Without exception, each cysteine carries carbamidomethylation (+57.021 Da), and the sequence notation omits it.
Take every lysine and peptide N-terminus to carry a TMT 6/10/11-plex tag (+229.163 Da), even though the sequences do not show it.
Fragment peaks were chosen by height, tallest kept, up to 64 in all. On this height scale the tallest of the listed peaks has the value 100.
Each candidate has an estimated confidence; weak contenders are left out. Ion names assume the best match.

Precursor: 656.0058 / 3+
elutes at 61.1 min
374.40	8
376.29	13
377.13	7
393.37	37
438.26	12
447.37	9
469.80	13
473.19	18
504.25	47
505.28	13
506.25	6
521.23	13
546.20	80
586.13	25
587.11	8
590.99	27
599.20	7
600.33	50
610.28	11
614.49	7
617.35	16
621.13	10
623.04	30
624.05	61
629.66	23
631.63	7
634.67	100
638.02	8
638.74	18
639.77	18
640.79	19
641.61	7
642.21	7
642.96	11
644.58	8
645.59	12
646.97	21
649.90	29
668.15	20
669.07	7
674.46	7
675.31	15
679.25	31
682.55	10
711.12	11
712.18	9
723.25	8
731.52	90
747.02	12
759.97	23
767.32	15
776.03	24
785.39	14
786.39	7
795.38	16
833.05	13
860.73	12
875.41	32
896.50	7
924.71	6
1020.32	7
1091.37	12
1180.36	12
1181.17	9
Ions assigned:
668.15 y5+
767.32 y6+ +V
1091.37 y9+ +PNL
546.20 y9++
610.28 y10++ +Q
675.31 y11++ +E
723.25 y12++ +P
393.37 b1+ +Y
521.23 b2+ +Q
875.41 b5+ +PEQ
600.33 b8++ +PNL
649.90 b9++ +V
731.52 b10++ +Y
795.38 b11++ +Q
896.50 b13++ +MA
504.25 b2-NH3+
640.79 b9-H2O++
669.07 y5+ 13C
Putative peptide: YQPEQPNLVYQMAR
Chance of being right: 0.99
PTMs: only the fixed ones | Elemental formula: C85[13C]4H137N22[15N]O25S | Precursor mass error: -1.3 ppm | Matched intensity: 41% | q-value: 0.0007 | Source protein: High affinity cationic amino acid transporter 1 (Slc7a1, Q09143) | Location: 425-438 | Organism: Mus musculus | Order not shown by the fragments: P6-L8, M12-A13

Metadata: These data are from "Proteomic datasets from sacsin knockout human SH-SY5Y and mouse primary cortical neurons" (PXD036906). The sample derives from Mus musculus. Protease for the digest: trypsin. Fragmentation = CID. Expect fragment mass errors of up to 0.5 m/z.